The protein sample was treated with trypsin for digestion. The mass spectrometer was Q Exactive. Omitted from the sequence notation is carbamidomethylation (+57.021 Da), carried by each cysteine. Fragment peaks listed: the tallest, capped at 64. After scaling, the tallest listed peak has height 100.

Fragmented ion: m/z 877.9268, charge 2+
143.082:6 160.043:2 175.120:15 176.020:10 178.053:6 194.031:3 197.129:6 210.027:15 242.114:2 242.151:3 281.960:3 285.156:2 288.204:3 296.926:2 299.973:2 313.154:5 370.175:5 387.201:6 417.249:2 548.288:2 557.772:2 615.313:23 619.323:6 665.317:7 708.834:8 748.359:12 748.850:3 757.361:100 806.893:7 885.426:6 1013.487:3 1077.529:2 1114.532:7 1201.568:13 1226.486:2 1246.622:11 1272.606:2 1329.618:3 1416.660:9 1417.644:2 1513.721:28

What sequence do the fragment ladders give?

A precursor at m/z 877.9268 with charge 2+ means a neutral mass of 1753.839 Da.

y ladder (C-terminus first), start = water + proton (19.018):
y1 175.120: +156.102 = R
y2 288.204: +113.084 = L/I
y3 417.249: +129.045 = E
y4 548.288: +131.039 = M
y5 619.323: +71.035 = A
y7 885.426: +266.103 = a gap consistent with E + H
y 1013.487: +128.061 = a gap consistent with Q, or A + G
y 1114.532: +101.045 = T
y 1201.568: +87.036 = S
y 1272.606: +71.038 = A
y 1329.618: +57.012 = G
y 1416.660: +87.042 = S
y 1513.721: +97.061 = P
Last y ion to MH+: 241.13 = a gap consistent with L/I + Q

b series, read from the N-terminus, starting from a proton (1.007):
b2 143.082: +142.075 = perhaps A + A
b3 242.151: +99.069 = V

So far the sequence reads <142.075>VPSGAST<128.061><266.103>AMELR, with masses in place of the unread parts. Each L may be isoleucine.

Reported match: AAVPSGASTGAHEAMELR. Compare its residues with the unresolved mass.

142.075 = AA (calculated 142.074)
128.061 = GA (calculated 128.059)
266.103 = HE (calculated 266.102)
Total: 1753.842 Da calculated, 1753.839 Da from the precursor.

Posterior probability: 0.99
Matched peaks:
143.082,b2
175.120,y1
197.129,int(VP)
242.114,int(PSG)
242.151,b3
288.204,y2
313.154,int(PSGA)
417.249,y3
548.288,y4
557.772,y10(2+)
619.323,y5
665.317,y13(2+)
708.834,y14(2+)
748.850,y15-17(2+)
757.361,y15(2+)
806.893,y16(2+)
885.426,y7
1013.487,y9
1114.532,y10
1201.568,y11
1272.606,y12
1329.618,y13
1416.660,y14
1513.721,y15